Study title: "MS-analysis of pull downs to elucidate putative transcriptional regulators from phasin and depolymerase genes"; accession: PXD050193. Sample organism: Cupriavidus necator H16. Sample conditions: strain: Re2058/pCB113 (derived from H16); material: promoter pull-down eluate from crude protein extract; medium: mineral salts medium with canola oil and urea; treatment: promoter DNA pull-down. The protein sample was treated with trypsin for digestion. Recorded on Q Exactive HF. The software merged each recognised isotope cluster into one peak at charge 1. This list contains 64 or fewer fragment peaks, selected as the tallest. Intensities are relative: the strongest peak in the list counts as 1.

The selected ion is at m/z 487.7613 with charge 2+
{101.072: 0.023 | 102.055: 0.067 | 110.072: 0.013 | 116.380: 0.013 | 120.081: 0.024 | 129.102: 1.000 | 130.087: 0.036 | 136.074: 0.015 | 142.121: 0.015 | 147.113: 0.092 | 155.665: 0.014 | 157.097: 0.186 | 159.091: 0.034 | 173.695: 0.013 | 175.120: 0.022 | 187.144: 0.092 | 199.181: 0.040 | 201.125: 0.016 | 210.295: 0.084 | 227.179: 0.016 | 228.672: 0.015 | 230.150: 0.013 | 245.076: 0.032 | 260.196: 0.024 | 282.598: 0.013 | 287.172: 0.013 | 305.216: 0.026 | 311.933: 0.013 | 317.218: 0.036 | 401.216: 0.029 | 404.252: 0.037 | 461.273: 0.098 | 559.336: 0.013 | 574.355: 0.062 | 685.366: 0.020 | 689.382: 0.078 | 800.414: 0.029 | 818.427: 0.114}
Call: GVEDLGSGLK, 99%
Modifications: none
Elemental formula: C41H71N11O16
Cleavages seen: 8 of 9
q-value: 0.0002
Order not shown by the fragments: G1-V2
Marked peaks: 147.11 (y1), 260.20 (y2), 317.22 (y3), 404.25 (y4), 461.27 (y5), 574.36 (y6), 689.38 (y7), 818.43 (y8), 157.10 (b2), 130.09 (y1-NH3), 800.41 (y8-H2O), 129.10 (a2), 245.08 (internal ED), 102.06 (E immonium)